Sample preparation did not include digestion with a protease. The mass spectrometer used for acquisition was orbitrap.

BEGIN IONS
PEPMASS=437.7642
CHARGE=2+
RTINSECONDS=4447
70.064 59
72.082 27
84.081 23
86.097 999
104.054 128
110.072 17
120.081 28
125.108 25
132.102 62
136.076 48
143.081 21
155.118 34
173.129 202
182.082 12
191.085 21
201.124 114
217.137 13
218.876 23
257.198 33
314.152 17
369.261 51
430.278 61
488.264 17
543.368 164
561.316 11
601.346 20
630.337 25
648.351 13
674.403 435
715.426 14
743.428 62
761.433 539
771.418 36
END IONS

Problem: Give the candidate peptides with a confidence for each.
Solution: LSMLRAAL
P(correct): 0.99
Lower-ranked matches: none

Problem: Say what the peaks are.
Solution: 86.097 imm. L/I, 104.054 imm. M, 132.102 y1, 143.081 int(AA), 173.129 a2, 201.124 b2, 314.152 b3-H2O, 430.278 y4, 488.264 int(SMLR), 543.368 y5, 601.346 b5, 674.403 y6, 715.426 a7, 743.428 b7, 761.433 y7

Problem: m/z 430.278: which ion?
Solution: It is y4 at m/z 430.278: the last 4 residues (RAAL), charge 1+.

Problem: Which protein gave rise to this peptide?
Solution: P3 protein (SLC10A3, P09131), residues 26 to 33.

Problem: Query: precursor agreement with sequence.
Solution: Referenced to the computed m/z of 437.7626, the error is +3.7 ppm.

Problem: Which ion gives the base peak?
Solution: That's imm. L/I at m/z 86.097, in other words the immonium ion of leucine or isoleucine.